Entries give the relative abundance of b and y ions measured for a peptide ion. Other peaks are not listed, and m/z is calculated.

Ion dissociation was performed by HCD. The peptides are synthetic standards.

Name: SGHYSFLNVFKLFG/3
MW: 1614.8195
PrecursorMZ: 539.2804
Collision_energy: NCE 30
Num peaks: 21
223.1077 25 y2
282.1197 28 b3
306.1812 3 y5^2
336.1918 7 y3
340.1454 3 b6^2
355.7154 6 y6^2
396.6874 3 b7^2
445.1830 30 b4
453.7089 8 b8^2
464.2867 42 y4
503.2431 4 b9^2
532.2150 21 b5
611.3552 100 y5
679.2834 86 b6
697.3668 11 b12^2
710.4236 19 y6
792.3675 43 b7
824.4665 21 y7
906.4105 49 b8
1005.4789 8 b9
1152.5472 8 b10

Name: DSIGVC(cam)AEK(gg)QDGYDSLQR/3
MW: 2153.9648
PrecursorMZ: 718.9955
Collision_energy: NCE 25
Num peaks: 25
175.1190 6 y1
203.0663 11 b2
303.1775 6 y2
316.1503 6 b3
373.1718 22 b4
416.2616 3 y3
472.2402 7 b5
503.2936 13 y4
541.2491 2 y9^2
618.3206 21 y5
662.3180 11 y10^2
726.8393 8 y11^2
762.3578 15 y12^2
781.3839 11 y6
832.3505 3 b8
838.4053 28 y7
842.3732 78 y13^2
891.9074 20 y14^2
920.4182 100 y15^2
953.4323 30 y8
976.9601 12 y16^2
1074.4884 3 b9
1081.4908 17 y9
1323.6288 7 y10
1523.7085 2 y12

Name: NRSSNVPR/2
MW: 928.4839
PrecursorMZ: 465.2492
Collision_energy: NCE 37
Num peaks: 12
175.1190 77 y1
271.1513 16 b2
272.1717 46 y2
371.2401 11 y3
408.2278 6 y7^2
445.2154 7 b4
485.2831 12 y4
559.2583 66 b5
572.3151 29 y5
658.3267 46 b6
659.3471 100 y6
755.3795 12 b7

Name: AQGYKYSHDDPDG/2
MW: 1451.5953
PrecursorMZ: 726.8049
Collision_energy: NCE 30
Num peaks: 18
200.1030 32 b2
257.1244 17 b3
288.1190 100 y3
403.1460 13 y4
583.2491 44 b10^2
627.2571 11 y11^2
631.7755 7 b11^2
689.2889 22 b12^2
691.2864 6 y12^2
711.3461 6 b6
742.2639 8 y7
905.3271 11 y8
935.4370 7 b8
1033.4221 10 y9
1050.4640 12 b9
1165.4908 43 b10
1196.4855 5 y10
1253.5070 28 y11

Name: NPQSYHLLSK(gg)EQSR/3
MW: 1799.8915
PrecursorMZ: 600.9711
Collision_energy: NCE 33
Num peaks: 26
175.1190 9 y1
212.1030 5 b2
262.1510 13 y2
340.1616 5 b3
364.1616 8 b6^2
381.1987 6 y5^2
390.2096 27 y3
420.7036 3 b7^2
424.7147 13 y6^2
427.1936 1 b4
481.2567 8 y7^2
519.2521 55 y4
537.7988 5 y8^2
606.3282 31 y9^2
687.8599 10 y10^2
727.3158 12 b6
731.3759 50 y11^2
761.3900 26 y5
795.4052 22 y12^2
840.3999 5 b7
843.9315 15 y13^2
848.4221 100 y6
953.4839 2 b8
961.5061 65 y7
1074.5902 26 y8
1211.6492 6 y9

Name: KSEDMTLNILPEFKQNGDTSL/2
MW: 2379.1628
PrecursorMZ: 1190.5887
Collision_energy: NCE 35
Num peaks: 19
216.1343 7 b2
219.1339 10 y2
345.1768 20 b3
460.2038 53 b4
573.2972 8 b10^2
591.2443 28 b5
606.2729 7 y6
692.2920 28 b6
734.3315 18 y7
805.3760 47 b7
862.4265 38 y8
919.4189 58 b8
1009.4949 37 y9
1031.0015 8 b18^2
1032.5031 56 b9
1138.5375 9 y10
1145.5870 48 b10
1235.5902 100 y11
1348.6743 20 y12

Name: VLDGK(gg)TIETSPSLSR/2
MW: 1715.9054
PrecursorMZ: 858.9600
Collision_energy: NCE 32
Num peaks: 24
175.1190 5 y1
213.1598 8 b2
262.1510 8 y2
328.1867 4 b3
375.2350 2 y3
385.2082 3 b4
462.2671 2 y4
559.3198 30 y5
627.3461 9 b5
646.3519 26 y6
666.8595 3 y11^2
695.3702 4 y12^2
728.3937 4 b6
747.3995 43 y7
752.8837 4 y13^2
809.4258 2 y14^2
841.4778 4 b7
876.4421 68 y8
970.5204 2 b8
989.5262 57 y9
1090.5739 100 y10
1332.7118 5 y11
1389.7333 8 y12
1504.7601 12 y13

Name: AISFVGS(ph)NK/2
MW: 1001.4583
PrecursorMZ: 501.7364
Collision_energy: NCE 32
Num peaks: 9
147.1128 49 y1
185.1284 100 b2
261.1557 27 y2
272.1605 29 b3
419.2289 5 b4
485.1756 10 y4
584.2440 36 y5
731.3124 18 y6
818.3444 95 y7